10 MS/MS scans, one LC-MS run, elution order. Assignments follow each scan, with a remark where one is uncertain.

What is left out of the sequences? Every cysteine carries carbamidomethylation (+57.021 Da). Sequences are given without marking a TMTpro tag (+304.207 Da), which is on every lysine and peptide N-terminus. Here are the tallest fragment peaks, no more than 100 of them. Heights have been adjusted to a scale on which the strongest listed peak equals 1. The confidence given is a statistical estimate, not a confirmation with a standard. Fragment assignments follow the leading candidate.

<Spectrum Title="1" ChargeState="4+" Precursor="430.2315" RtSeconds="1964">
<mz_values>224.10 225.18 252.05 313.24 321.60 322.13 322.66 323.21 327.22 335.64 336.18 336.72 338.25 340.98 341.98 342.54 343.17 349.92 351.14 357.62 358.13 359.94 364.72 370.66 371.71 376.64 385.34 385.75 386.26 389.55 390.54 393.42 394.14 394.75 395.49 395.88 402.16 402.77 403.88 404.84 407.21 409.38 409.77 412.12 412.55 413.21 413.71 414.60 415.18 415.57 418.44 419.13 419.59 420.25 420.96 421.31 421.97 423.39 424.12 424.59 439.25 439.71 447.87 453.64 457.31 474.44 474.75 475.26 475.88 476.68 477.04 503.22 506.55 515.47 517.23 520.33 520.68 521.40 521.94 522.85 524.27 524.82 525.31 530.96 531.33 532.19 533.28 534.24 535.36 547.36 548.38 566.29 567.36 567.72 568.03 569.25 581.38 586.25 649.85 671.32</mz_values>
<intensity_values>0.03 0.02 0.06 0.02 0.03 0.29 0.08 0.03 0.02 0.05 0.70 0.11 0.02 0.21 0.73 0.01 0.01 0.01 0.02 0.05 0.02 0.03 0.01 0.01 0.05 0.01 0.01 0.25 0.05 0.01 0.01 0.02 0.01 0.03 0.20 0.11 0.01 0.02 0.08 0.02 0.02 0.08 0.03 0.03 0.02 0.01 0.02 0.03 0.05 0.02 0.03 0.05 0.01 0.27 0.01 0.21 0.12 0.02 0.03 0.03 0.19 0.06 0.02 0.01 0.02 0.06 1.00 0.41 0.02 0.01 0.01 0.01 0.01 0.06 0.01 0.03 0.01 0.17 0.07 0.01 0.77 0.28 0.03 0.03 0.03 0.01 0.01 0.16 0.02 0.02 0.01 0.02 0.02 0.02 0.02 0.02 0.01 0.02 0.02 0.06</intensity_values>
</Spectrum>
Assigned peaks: y8^2 = 439.25 | y9^2 +A = 474.75 | y10^2 +V = 524.27 | y11^3 +H = 395.88 | b1 +D = 420.25 | b3 +GG = 534.24 | b4 +H = 671.32 | b4^2 = 336.18 | b5^2 +V = 385.75 | b3 M+1 = 535.36
Sequence: DGGHVAYGAGTRPR
ID confidence: 99%
Close rivals: none in contention
Precursor error: -0.7 ppm; Bonds covered: 5 of 13; Precursor neutral mass: 1716.897 Da

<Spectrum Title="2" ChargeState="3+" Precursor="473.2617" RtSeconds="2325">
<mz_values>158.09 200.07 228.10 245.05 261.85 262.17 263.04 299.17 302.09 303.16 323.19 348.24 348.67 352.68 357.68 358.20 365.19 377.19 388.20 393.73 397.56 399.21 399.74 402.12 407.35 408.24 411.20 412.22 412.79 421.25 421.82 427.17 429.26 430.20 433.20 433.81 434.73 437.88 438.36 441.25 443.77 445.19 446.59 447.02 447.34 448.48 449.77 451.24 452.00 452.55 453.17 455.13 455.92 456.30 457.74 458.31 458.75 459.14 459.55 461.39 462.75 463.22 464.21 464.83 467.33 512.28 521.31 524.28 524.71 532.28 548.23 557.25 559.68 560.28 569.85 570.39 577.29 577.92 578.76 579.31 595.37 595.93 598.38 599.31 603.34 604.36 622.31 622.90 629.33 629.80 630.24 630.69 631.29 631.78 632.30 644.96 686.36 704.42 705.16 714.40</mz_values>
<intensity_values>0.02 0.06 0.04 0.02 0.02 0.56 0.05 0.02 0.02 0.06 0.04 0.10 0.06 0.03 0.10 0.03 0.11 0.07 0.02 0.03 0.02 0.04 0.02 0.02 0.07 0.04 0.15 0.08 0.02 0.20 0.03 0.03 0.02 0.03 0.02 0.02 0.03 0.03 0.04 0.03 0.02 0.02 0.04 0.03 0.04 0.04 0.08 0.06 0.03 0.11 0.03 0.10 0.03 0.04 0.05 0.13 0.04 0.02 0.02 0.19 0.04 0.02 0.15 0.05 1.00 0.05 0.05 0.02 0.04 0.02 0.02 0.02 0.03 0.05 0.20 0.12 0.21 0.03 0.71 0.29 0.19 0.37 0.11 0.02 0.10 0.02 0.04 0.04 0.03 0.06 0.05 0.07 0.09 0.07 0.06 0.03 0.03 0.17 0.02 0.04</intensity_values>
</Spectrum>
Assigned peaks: y2 +SR = 262.17 | y3 +N[Deamidated] = 377.19 | y5 +TV = 577.29 | y6 +H = 714.40 | y6^2 = 357.68 | b3 +GLG = 532.28 | b4 +A = 603.34 | b5 +T = 704.42 | b6^2 +H = 421.25 | b9^2 +TVN[Deamidated] = 578.76 | b9-18^2 = 569.85 | y4-18 or b2-17 = 458.31 | precursor-18^3 = 467.33 | b4 M+1 = 604.36
Sequence: GLGATHTVN[Deamidated]SR
ID confidence: 99%
Close rivals: none in contention
Precursor error: -0.9 ppm; Bonds covered: 6 of 10; Precursor neutral mass: 1416.763 Da

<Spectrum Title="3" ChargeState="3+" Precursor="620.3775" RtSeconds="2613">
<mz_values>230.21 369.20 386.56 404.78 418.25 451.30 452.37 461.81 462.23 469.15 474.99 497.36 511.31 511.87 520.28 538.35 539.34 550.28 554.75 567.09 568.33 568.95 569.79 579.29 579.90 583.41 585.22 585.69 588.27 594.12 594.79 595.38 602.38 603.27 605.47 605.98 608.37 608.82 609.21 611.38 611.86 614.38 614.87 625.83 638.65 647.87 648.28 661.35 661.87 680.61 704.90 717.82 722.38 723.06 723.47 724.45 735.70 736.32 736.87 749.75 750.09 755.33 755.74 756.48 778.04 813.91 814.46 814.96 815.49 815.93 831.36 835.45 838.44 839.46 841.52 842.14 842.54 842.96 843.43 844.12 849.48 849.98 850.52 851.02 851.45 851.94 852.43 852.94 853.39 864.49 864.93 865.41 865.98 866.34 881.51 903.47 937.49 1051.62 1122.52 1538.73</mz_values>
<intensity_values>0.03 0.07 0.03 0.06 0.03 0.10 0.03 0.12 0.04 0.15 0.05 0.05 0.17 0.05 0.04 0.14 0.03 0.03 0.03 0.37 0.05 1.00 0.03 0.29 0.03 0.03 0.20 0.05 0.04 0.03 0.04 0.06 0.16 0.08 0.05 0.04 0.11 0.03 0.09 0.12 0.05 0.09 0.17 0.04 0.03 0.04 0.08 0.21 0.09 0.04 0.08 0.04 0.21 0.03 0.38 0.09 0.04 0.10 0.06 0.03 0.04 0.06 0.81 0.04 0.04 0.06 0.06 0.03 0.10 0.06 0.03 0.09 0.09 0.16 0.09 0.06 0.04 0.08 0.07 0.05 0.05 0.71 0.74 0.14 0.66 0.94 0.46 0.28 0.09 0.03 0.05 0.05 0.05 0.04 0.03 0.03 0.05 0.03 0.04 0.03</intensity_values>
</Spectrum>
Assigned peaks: y1 +K = 451.30 | y2 +S = 538.35 | y4 +NA = 723.47 | y5 +D = 838.44 | y6 +V = 937.49 | y6^2 = 469.15 | y7 +N = 1051.62 | y8 +A = 1122.52 | b3^2 +KAN = 461.81 | b4^2 +V = 511.31 | b5^2 +D = 568.95 | b6^2 +N = 625.83 | b7^2 +A = 661.35 | b8^2 +S = 704.90 | precursor-18^3 = 614.38 | y1 M+1 = 452.37 | y2 M+1 = 539.34 | y4 M+1 = 724.45
Sequence: KANVDNASK
ID confidence: 99%
Close rivals: none in contention
Precursor error: +0.7 ppm; Bonds covered: 8 of 8; Precursor neutral mass: 1858.111 Da

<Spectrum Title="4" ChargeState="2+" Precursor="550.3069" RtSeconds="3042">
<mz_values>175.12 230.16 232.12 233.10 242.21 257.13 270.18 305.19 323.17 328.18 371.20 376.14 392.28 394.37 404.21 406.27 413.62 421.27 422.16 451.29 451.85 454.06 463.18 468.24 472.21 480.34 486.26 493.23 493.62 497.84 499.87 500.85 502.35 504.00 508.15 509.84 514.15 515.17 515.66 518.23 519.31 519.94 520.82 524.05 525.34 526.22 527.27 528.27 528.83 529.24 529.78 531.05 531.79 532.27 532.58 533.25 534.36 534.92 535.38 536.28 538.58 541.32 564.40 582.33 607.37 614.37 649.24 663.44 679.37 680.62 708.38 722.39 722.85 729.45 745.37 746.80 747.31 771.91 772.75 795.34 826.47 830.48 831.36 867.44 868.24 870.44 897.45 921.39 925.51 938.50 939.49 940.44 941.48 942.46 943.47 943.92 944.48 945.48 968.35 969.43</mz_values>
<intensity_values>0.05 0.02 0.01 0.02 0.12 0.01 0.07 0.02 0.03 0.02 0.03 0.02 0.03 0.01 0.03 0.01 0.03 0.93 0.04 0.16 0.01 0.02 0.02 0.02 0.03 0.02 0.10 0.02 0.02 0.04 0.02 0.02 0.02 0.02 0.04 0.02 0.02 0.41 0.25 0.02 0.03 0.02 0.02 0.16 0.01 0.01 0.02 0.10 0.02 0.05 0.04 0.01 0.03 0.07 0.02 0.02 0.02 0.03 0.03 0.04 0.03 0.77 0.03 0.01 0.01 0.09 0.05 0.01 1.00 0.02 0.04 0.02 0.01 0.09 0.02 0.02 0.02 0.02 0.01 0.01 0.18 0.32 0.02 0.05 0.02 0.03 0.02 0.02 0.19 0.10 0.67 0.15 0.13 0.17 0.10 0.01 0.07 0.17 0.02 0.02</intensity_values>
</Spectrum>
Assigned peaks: y1 +R = 175.12 | y3 +FV = 421.27 | y6 +TAD = 708.38 | b1 +S = 392.28 | b3 +TA = 564.40 | b4 +D = 679.37 | b5 +F = 826.47 | b6 +V = 925.51 | y3-17 = 404.21 | y4-18 = 518.23 | y4-17 = 519.31 | precursor-18^2 = 541.32 | y3 M+1 = 422.16
Sequence: STADFVR
ID confidence: 99%
Close rivals: none in contention
Precursor error: -0.2 ppm; Bonds covered: 5 of 6; Precursor neutral mass: 1098.599 Da

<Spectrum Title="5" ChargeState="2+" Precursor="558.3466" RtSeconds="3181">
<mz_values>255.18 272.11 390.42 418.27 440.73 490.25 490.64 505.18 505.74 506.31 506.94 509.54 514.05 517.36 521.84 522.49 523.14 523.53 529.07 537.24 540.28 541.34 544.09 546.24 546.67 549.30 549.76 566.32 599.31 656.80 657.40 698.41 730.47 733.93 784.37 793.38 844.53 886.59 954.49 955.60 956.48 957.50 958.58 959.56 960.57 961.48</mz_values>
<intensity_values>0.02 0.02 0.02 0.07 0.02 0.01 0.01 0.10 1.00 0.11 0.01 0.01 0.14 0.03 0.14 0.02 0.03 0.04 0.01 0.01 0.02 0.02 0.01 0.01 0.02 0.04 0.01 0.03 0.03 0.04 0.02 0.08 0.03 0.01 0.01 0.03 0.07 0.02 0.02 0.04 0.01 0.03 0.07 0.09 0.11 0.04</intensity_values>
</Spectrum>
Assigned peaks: y6 = 599.31 | y7 +V = 698.41 | b1 +I = 418.27 | b2 +V = 517.36 | b5 +GGV = 730.47 | b6 +N = 844.53 | y2-17 = 255.18 | precursor-18^2 = 549.30
Sequence: IVGGVNPR
ID confidence: 55%
Close rivals: none in contention
Precursor neutral mass: 1114.679 Da

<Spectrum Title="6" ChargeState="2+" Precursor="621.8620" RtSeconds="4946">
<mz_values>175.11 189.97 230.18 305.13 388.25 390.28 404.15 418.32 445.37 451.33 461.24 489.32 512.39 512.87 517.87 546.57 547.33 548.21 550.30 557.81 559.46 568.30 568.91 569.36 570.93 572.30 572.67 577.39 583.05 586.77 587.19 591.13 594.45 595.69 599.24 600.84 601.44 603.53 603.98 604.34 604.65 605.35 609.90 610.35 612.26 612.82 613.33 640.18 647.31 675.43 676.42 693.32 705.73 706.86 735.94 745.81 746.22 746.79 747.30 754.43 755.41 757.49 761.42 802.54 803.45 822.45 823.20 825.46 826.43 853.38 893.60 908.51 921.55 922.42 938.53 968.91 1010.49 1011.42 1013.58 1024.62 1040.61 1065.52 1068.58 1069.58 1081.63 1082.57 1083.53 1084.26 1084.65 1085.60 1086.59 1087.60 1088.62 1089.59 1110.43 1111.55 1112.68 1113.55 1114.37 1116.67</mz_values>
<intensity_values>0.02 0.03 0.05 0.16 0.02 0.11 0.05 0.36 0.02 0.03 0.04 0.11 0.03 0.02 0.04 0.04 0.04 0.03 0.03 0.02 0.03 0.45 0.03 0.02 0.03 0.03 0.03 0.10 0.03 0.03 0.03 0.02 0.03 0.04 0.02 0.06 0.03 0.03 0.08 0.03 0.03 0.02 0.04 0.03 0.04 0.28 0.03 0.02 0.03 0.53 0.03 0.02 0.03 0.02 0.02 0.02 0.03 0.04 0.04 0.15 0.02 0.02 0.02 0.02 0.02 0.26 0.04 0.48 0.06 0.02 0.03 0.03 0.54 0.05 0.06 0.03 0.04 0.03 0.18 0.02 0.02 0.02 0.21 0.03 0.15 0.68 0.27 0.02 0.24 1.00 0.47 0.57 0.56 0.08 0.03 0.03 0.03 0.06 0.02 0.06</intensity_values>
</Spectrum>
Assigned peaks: y1 +R = 175.11 | y4 +FVF = 568.30 | y6 +GE = 754.43 | y7 +A = 825.46 | b1 +L = 418.32 | b2 +A = 489.32 | b4 +GE = 675.43 | b5 +F = 822.45 | b6 +V = 921.55 | b7 +F = 1068.58 | y2-17 = 305.13 | a1 = 390.28 | precursor-18^2 = 612.82 | b4 M+1 = 676.42 | y6 M+1 = 755.41 | y7 M+1 = 826.43 | b6 M+1 = 922.42 | b7 M+1 = 1069.58
Sequence: LAGEFVFR
ID confidence: 99%
Close rivals: none in contention
Precursor error: +0.1 ppm; Bonds covered: 6 of 7; Precursor neutral mass: 1241.709 Da

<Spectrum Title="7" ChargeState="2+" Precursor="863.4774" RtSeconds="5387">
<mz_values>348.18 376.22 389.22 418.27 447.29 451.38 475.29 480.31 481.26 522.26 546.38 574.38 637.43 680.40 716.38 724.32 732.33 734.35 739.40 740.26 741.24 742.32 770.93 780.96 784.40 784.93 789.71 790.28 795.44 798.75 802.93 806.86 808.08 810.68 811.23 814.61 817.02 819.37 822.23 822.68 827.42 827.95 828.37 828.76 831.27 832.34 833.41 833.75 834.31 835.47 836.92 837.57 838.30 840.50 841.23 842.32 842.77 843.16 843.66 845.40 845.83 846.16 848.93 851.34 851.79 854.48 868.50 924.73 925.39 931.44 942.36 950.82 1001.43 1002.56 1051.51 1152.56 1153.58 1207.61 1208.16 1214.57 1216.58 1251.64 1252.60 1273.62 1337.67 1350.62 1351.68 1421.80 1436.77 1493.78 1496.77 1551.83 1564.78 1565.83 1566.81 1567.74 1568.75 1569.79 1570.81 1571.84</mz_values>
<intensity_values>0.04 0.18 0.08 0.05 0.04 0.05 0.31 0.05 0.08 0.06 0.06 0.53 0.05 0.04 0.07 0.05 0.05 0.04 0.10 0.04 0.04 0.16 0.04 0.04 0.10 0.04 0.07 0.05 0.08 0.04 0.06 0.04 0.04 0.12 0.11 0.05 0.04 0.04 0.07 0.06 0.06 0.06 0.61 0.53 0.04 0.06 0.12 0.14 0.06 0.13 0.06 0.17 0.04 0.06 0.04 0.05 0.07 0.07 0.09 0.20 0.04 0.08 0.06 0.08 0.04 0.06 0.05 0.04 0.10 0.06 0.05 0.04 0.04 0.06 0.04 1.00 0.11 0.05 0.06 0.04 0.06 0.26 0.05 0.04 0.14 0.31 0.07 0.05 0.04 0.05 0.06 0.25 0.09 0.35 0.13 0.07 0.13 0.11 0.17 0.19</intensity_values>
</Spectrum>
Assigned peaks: y3 +VDR = 389.22 | y6 +GYD = 724.32 | y7 +A = 795.44 | y8 +F = 942.36 | y10 +PL = 1152.56 | y11 +V = 1251.64 | y12 +V = 1350.62 | b1 +A = 376.22 | b2 +V = 475.29 | b3 +V = 574.38 | b5 +PL = 784.40 | b7 +FA = 1002.56 | b10 +GYD = 1337.67 | b11 +V = 1436.77 | b12 +D = 1551.83 | y8-17 = 925.39 | a1 = 348.18 | a2 = 447.29 | a3 = 546.38 | precursor-18^2 = 854.48 | y10 M+1 = 1153.58 | y11 M+1 = 1252.60 | y12 M+1 = 1351.68
Sequence: AVVPLFAGYDVDR
ID confidence: 99%
Close rivals: none in contention
Precursor error: -1.1 ppm; Bonds covered: 9 of 12; Precursor neutral mass: 1724.940 Da

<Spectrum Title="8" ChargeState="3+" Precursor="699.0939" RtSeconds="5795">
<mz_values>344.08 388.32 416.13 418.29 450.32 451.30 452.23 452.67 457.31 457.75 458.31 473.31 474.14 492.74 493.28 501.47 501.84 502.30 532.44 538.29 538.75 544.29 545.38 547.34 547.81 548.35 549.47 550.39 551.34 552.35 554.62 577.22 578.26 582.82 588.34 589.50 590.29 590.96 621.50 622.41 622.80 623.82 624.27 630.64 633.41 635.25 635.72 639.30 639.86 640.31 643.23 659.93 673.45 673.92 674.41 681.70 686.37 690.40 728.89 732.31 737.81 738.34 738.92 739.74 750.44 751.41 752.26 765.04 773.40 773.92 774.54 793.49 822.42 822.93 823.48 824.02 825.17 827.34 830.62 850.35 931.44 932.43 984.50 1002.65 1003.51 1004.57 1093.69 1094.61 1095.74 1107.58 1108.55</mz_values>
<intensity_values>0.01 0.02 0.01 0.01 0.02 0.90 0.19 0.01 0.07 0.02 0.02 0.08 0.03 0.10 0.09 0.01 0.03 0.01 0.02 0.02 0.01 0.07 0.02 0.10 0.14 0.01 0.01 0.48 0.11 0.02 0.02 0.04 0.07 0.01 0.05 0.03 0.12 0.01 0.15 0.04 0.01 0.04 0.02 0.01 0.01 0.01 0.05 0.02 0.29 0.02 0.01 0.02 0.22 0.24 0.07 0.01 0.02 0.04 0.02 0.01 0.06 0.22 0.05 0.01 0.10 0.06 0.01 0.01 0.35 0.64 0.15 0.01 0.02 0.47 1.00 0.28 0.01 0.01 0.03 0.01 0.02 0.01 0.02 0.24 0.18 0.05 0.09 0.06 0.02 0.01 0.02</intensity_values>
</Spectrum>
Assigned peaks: y1 +K = 451.30 | y2 +V = 550.39 | y3 +A = 621.50 | y4 +E = 750.44 | y7 +PFV = 1093.69 | y7^2 = 547.81 | b3 +IAV = 588.34 | b7 = 1002.65 | b7^2 = 501.84 | b10^2 +PFV = 673.45 | b11^2 +E = 738.34 | b12^2 +A = 773.92 | b13^2 +V = 823.48 | b7-18^2 = 492.74 | y1 M+1 = 452.23 | y2 M+1 = 551.34 | y3 M+1 = 622.41 | y4 M+1 = 751.41 | b7 M+1 = 1003.51 | y7 M+1 = 1094.61
Sequence: IAVIETAPFVEAVK
ID confidence: 99%
Close rivals: none in contention
Precursor error: +0.6 ppm; Bonds covered: 6 of 13; Precursor neutral mass: 2094.260 Da

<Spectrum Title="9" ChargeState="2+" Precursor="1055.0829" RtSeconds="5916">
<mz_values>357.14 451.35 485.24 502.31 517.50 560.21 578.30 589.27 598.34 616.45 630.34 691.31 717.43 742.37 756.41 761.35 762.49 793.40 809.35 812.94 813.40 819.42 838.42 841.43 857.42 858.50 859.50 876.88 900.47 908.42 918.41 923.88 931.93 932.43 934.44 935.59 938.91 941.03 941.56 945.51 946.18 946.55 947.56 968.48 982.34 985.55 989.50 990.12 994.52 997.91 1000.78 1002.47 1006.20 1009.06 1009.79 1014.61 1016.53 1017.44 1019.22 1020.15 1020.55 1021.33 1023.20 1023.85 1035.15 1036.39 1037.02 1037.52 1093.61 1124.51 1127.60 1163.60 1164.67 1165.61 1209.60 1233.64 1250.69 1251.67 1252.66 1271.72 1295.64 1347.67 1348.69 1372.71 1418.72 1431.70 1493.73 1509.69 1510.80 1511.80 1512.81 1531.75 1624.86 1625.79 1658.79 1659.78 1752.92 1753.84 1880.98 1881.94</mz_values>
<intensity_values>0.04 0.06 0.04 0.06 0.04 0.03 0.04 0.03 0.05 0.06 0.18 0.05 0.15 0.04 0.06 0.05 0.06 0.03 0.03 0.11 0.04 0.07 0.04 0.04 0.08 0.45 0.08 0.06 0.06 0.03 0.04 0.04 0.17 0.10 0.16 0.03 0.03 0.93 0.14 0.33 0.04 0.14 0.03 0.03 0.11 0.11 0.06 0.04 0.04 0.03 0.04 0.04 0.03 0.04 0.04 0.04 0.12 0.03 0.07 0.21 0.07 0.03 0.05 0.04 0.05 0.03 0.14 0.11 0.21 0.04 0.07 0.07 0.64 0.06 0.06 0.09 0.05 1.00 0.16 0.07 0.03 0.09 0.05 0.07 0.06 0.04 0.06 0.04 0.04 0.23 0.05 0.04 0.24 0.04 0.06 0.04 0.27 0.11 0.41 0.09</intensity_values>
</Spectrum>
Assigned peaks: y3 +QPL = 357.14 | y4 +Q = 485.24 | y6 +YL = 761.35 | y7 +P = 858.50 | y8 +S = 945.51 | y9 +A = 1016.53 | y10 +F = 1163.60 | b2 +LV = 517.50 | b3 +V = 616.45 | b6 +DNT = 946.55 | b7 +F = 1093.61 | b8 +A = 1164.67 | b9 +S = 1251.67 | b10 +P = 1348.69 | b11 +Y = 1511.80 | b12 +L = 1624.86 | b13 +Q = 1752.92 | b14 +Q = 1880.98 | y7-17 = 841.43 | b9-18 = 1233.64 | y7 M+1 = 859.50 | b6 M+1 = 947.56 | y9 M+1 = 1017.44 | b8 M+1 = 1165.61 | b9 M+1 = 1252.66 | b11 M+1 = 1512.81 | b12 M+1 = 1625.79 | b13 M+1 = 1753.84 | b14 M+1 = 1881.94
Sequence: LVVDNTFASPYLQQPL
ID confidence: 99%
Close rivals: none in contention
Precursor error: +1.6 ppm; Bonds covered: 11 of 15; Precursor neutral mass: 2108.151 Da

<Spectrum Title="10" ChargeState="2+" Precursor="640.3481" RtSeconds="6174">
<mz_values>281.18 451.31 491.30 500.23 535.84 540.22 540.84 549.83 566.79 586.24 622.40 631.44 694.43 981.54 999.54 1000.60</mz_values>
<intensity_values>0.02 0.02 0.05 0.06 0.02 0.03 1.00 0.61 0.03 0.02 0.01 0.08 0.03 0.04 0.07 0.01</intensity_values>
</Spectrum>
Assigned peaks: y2 +VY = 281.18 | y5 +FGT = 586.24 | b3 +LFE = 694.43 | b6 +FGT = 999.54 | b6-18 = 981.54 | precursor-18^2 = 631.44 | b6 M+1 = 1000.60
Sequence: LFEFGTVY
ID confidence: 70%
Close rivals: none in contention
Precursor neutral mass: 1278.682 Da

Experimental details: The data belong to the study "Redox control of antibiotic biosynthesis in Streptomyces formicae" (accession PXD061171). Sampled organism(s): Streptomyces formicae. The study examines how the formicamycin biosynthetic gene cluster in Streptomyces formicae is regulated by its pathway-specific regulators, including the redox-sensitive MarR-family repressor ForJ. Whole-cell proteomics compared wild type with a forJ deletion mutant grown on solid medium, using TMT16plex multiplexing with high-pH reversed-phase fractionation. Conditions of this sample: material: whole-cell biomass; medium: SFM agar; time: 5 days growth. The protein sample was treated with trypsin for digestion. Fragmentation by CID; spectra measured on Orbitrap Eclipse. Fragment m/z values are accurate only to about 0.5.